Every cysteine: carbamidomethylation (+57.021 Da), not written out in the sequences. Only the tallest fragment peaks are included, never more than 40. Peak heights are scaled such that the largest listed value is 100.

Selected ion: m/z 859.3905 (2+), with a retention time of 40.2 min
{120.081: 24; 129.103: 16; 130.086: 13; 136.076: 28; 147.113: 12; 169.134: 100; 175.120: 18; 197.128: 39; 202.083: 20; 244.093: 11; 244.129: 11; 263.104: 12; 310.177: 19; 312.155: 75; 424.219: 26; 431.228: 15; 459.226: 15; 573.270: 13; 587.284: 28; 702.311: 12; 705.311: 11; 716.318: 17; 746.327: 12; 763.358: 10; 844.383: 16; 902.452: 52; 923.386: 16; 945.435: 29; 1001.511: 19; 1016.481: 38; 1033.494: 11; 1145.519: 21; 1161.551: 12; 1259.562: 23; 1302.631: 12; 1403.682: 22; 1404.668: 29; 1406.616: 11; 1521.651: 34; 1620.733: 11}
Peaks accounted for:
m/z 120.081: imm(F)
m/z 129.103: y1-H2O
m/z 130.086: y1-NH3
m/z 136.076: imm(Y)
m/z 147.113: y1
m/z 169.134: a2
m/z 197.128: b2
m/z 244.093: NE internal
m/z 263.104: DF internal
m/z 310.177: y2
m/z 312.155: b3
m/z 424.219: y3
m/z 431.228: a4
m/z 459.226: b4
m/z 573.270: b5
m/z 587.284: y4
m/z 702.311: b6
m/z 716.318: y5
m/z 844.383: y6
m/z 945.435: y7
m/z 1016.481: y8
m/z 1145.519: y9
m/z 1259.562: y10
m/z 1406.616: y11
m/z 1521.651: y12
m/z 1620.733: y13
Peptide call: PVDFNEATQEYNYK
Certainty: 0.99
PTMs: none
Calculated mass: 1716.7631 Da
Mass error: +1.9 ppm
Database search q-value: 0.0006
Precursor neutral mass: 1716.766 Da
Order not fixed by the main ion series: none

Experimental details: Proteolysis was carried out with trypsin. Fragmentation technique: HCD.